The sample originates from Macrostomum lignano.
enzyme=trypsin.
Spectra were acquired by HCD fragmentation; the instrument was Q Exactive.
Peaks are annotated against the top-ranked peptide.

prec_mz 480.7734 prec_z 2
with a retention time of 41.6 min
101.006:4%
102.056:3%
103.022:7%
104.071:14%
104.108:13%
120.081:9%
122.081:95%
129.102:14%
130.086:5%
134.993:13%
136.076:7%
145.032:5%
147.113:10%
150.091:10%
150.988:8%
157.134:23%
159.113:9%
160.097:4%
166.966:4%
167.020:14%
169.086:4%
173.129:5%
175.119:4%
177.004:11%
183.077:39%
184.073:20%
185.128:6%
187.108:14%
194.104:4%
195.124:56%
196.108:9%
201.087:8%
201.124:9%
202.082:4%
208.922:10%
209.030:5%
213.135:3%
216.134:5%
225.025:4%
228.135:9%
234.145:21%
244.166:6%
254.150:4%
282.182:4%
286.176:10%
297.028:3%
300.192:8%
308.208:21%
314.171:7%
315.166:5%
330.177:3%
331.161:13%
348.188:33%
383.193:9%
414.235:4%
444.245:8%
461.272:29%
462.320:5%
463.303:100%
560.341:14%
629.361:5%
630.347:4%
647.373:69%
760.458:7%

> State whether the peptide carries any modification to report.
Yes, this peptide carries acetylation on the N-terminus.

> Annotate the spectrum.
mz,ion
147.113,y1
234.145,y2
348.188,y3
461.272,y4
560.341,y5
647.373,y6
760.458,y7
201.087,b2
314.171,b3
129.102,y1-H2O
130.086,y1-NH3
216.134,y2-H2O
330.177,y3-H2O
331.161,y3-NH3
444.245,y4-NH3
629.361,y6-H2O
630.347,y6-NH3
183.077,b2-H2O
383.193,b4-H2O
102.056,a1
286.176,a3
282.182,internal-ISV-H2O
300.192,internal-ISV
315.166,internal-LNS
414.235,internal-SVLN

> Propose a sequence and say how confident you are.
[Acetyl]-SAISVLNSK
Reliability: 0.99
Other contenders: -

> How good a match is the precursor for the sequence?
Computed m/z 480.7717, giving +3.6 ppm error.

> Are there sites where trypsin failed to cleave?
It has none.